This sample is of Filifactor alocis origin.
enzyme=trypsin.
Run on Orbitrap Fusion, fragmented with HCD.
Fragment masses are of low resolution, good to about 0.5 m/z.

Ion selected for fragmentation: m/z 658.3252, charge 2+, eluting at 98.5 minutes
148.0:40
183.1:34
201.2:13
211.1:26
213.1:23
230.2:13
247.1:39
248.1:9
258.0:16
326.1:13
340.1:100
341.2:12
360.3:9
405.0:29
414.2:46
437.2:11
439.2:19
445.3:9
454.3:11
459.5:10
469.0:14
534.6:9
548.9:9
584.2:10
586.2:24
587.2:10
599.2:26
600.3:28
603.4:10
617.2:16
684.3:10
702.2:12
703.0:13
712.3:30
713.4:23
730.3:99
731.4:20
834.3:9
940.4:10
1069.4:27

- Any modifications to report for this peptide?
  Negative.

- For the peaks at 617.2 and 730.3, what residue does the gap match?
  They sit 113.1 apart, and that matches leucine or isoleucine (L/I) (residue mass 113.1).

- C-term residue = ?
  Glutamate, E.

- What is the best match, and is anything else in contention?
  QEFPDIPLEVE (99%)

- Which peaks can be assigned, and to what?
  148.0	y1 +E
247.1	y2 +V
586.2	y5 +PLE
258.0	b2 +QE
405.0	b3 +F
617.2	b5 +PD
730.3	b6 +I
940.4	b8 +PL
1069.4	b9 +E
599.2	b5-H2O
712.3	b6-H2O
587.2	y5 isotope
731.4	b6 isotope

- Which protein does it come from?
  DNA-directed DNA polymerase (dnaX, D6GTJ7), residues 523 to 533.

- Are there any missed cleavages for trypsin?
  No missed sites.

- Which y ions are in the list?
  y1, y2 and y5.